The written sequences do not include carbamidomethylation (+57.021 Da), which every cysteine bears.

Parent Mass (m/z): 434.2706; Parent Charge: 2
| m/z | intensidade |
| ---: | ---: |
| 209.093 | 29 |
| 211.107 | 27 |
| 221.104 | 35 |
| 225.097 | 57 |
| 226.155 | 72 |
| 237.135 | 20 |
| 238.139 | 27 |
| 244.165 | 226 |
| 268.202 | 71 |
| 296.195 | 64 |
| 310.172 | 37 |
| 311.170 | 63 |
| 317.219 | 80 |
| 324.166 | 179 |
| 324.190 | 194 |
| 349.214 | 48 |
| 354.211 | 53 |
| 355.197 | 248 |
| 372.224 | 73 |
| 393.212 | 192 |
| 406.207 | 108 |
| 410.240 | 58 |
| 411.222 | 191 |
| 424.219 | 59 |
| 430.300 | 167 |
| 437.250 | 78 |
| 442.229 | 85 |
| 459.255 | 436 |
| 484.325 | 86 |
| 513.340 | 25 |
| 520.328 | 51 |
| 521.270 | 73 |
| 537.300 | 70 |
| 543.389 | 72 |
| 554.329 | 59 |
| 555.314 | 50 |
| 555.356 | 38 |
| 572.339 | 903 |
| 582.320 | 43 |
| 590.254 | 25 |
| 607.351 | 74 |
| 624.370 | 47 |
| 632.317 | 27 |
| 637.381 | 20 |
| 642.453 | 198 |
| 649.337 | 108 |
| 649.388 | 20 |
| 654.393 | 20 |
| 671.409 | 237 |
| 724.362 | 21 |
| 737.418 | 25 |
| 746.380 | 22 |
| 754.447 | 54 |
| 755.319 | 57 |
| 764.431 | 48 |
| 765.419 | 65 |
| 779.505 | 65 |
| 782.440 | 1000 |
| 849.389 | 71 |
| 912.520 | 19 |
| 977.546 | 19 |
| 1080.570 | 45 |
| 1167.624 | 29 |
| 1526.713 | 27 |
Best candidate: LT(-h2o)VLSQPK
How sure: highly likely
Other contenders: none close
Mods: dehydration on T2; Error: +4.7 ppm; Protein: Igl protein (Igl, Q99M11); Protein's organism: Mus musculus; Precursor neutral mass: 866.527 Da
Ion assignments:
  226.155 y2-H2O
  244.165 y2
  268.202 a3
  296.195 b3
  354.211 y3-H2O
  355.197 y3-NH3
  372.224 y3
  442.229 y4-NH3
  459.255 y4
  554.329 y5-H2O
  555.314 y5-NH3
  572.339 y5
  624.370 b6
  671.409 y6
  737.418 y7-NH3
  754.447 y7

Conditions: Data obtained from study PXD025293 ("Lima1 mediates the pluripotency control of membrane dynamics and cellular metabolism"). Source organism: Mus musculus. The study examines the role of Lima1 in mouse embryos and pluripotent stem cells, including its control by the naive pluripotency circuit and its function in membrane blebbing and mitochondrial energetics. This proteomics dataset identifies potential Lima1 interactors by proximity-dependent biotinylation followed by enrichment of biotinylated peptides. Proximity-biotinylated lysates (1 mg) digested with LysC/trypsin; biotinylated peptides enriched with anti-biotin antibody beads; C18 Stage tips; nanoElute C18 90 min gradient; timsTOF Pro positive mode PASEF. Conditions of this sample: treatment: proximity-dependent biotinylation of Lima1 interactors; extract: anti-biotin antibody enrichment of biotinylated peptides. Digest: trypsin. Acquired on timsTOF Pro. Where isotope peaks gave a fragment's charge, it was converted to its singly charged m/z.